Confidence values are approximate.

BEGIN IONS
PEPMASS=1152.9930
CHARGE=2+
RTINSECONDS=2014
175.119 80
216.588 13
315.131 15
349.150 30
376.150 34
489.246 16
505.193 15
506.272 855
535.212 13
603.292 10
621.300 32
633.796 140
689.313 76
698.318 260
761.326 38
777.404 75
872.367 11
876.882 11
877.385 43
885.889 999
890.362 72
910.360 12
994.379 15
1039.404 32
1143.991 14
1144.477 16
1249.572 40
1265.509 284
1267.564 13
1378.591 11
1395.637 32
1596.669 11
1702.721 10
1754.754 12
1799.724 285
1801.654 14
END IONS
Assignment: GYQADPYDEPGGYDRDPYAR (prob. 0.90)
Precursor error: -0.2 ppm; Explained intensity: 87%; From protein: FHA domain-containing protein (FRAAL6520, Q0RBP1); Location: 106-125; Organism: Frankia alni; Observed mass: 2303.971 Da; Order not shown by the fragments: G1-Q3, A4-D5, P6-D8, P10-D14, P17-A19
Assigned peaks:
y1: 175.119
y4: 506.272
y5: 621.300
y6: 777.404
y11^2: 633.796
y12: 1395.637
y12^2: 698.318
y15^2: 885.889
b3: 349.150
b5: 535.212
b8: 910.360
b9: 1039.404
b16: 1799.724
y4-NH3: 489.246
y5-H2O: 603.292
y11-NH3: 1249.572
y12-NH3: 1378.591
y12-H2O^2: 689.313
y15-H2O^2: 876.882
y15-NH3^2: 877.385
parent-H2O^2: 1143.991
parent-NH3^2: 1144.477
int. QAD: 315.131
int. DPY: 376.150
int. PYDE: 505.193

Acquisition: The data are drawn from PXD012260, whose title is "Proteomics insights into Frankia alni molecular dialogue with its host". Organism: Frankia alni ACN14a. The sample: strain: ACN14a. Proteolytic enzyme: trypsin. The measurements were made on Q Exactive.